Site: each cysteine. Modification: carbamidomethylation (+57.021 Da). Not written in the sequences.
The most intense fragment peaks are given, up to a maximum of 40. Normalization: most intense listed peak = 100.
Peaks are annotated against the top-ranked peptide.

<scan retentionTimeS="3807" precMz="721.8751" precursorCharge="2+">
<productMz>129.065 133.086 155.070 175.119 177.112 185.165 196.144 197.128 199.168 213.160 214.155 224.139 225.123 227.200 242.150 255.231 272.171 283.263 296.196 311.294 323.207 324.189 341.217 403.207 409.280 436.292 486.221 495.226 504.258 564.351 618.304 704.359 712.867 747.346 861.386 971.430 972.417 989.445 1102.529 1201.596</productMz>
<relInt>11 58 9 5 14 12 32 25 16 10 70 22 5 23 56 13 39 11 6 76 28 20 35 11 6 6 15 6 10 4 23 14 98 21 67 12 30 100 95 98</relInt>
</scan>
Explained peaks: y1 +R at 175.119, y2 +P at 272.171, y3 +M at 403.207, y4 +T at 504.258, y5 +N at 618.304, y6 +E at 747.346, y7 +N at 861.386, y8 +Q at 989.445, y8(2+) at 495.226, y9 +I at 1102.529, y10 +V at 1201.596, b2 +QI at 242.150, b3 +V at 341.217, y8-H2O at 971.430, y8-NH3 at 972.417, y8-H2O(2+) at 486.221, b2-H2O at 224.139, b2-NH3 at 225.123, b3-H2O at 323.207, b3-NH3 at 324.189, b4-H2O at 436.292, b5-H2O at 564.351, a2 at 214.155, precursor-H2O(2+) at 712.867, IV-CO internal at 185.165, IV internal at 213.160
Peptide call: QIVIQNENTMPR
Match confidence: 99%
Formula: C60H103N19O20S | Calculated monoisotopic mass: 1441.7347 Da | Cleavages seen: 10 of 11 | Protein match: Fizzy-related protein homolog (FZR1, Q9UM11) | Organism: Homo sapiens

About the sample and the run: Sample: Homo sapiens. The peptides result from digestion with trypsin. Fragmentation: HCD.